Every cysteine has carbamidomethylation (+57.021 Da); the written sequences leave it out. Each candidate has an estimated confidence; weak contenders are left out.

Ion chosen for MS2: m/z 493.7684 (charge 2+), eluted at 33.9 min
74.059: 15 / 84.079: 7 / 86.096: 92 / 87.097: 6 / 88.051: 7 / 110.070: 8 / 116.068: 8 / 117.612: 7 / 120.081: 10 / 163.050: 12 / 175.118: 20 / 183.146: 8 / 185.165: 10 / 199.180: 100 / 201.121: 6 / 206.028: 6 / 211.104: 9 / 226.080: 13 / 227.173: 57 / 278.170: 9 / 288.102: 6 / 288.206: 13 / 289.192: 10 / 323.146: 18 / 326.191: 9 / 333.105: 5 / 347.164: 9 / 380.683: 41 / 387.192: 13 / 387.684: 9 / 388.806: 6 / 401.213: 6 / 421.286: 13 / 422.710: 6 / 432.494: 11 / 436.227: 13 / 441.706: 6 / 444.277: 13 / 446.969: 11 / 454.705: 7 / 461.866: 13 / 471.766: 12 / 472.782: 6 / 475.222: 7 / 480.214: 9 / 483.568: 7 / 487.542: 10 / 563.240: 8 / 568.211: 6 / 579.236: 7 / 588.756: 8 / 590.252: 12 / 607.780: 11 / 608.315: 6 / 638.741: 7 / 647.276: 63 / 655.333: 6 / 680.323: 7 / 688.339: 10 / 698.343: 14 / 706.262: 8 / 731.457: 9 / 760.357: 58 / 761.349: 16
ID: LIIGGGEGDR
ID confidence: 99%
Modified residues: none
Formula: C41H71N13O15
Precursor error: +3.0 ppm
Backbone bonds with an ion: 5 of 9
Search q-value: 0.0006
From protein: 2-methylcitrate dehydratase (prpD, I3R9U2)
Residues: 301-310
Organism: Haloferax mediterranei
Ion assignments: y1 (175.118); y3 (347.164); y6 (590.252); y7 (647.276); y8 (760.357); y8(2+) (380.683); b2 (227.173); a2 (199.180); immonium L/I (86.096)

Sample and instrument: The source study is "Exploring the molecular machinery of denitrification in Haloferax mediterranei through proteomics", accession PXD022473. Sample origin: Haloferax mediterranei ATCC 33500. Sample conditions: strain: R-4 (ATCC 33500); material: membrane fraction (detergent micelles); genotype: wild type; treatment: anaerobic with 50 mM nitrate (denitrifying); time: 6 days anaerobic incubation; medium: 20% salt water with 0.5% yeast extract; extract: Triton X-100 solubilised membrane proteins; method: reversed-phase peptide LC, positive ESI QTOF, Auto MS/MS. Protein cleavage by trypsin. Precursors were fragmented using CID.